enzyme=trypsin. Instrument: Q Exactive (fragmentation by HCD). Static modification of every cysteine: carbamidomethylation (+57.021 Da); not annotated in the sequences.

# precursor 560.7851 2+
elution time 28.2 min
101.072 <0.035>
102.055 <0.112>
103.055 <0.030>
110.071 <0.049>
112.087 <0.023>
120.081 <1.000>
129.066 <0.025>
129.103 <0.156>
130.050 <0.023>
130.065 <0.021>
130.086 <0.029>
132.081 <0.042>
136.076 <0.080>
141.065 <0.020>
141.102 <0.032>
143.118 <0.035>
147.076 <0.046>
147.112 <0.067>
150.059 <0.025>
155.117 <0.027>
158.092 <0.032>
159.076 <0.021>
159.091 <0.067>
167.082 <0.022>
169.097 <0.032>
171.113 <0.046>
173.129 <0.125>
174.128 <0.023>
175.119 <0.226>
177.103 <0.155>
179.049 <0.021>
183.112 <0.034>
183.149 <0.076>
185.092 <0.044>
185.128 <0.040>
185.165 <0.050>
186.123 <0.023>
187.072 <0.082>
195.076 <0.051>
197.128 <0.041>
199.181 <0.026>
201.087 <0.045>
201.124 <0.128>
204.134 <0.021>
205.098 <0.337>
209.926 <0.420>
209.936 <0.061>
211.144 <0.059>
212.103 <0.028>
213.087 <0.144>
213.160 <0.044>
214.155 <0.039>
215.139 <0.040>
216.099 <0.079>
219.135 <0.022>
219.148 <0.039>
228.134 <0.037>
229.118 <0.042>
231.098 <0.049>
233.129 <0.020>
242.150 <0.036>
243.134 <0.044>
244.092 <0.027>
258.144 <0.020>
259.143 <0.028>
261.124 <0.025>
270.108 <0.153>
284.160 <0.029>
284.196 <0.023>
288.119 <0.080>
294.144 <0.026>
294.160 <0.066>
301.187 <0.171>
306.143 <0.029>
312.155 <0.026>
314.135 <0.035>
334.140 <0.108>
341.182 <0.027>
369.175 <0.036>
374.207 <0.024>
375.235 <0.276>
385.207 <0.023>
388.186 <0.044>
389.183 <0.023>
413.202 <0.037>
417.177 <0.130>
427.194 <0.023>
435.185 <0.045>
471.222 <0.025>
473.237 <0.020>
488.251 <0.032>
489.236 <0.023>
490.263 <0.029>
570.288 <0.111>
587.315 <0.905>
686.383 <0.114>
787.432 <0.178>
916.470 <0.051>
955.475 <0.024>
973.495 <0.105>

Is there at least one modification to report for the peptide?
No modifications to list.

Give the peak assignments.
y1 +R: 175.119
y3 +TV: 375.235
y4 +D: 490.263
y5 +P: 587.315
y5^2+: 294.160
y6 +V: 686.383
y7 +T: 787.432
y8 +E: 916.470
y9 +G: 973.495
b2 +FG: 205.098
b3 +E: 334.140
b4 +T: 435.185
y1-NH3: 158.092
y4-NH3: 473.237
y5-NH3: 570.288
b4-H2O: 417.177
a2: 177.103
a3: 306.143
internal-GE-CO: 159.076
internal-TV-CO: 173.129
internal-TV-H2O: 183.112
internal-PD-CO: 185.092
internal-GE: 187.072
internal-VP: 197.128
internal-TV: 201.124
internal-PD: 213.087
internal-ET: 231.098
internal-GET-H2O: 270.108
internal-GET: 288.119
internal-VPD: 312.155
internal-PDT: 314.135
internal-TVPD: 413.202
immonium E: 102.055
immonium R-NH3: 112.087
immonium F: 120.081

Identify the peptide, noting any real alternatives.
FGETVPDTVR
Confidence in the match: 99%

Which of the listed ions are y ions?
y1, y3, y4, y5, y6, y7, y8 and y9.

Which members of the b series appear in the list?
b2, b3 and b4.

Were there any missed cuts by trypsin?
Count: 0.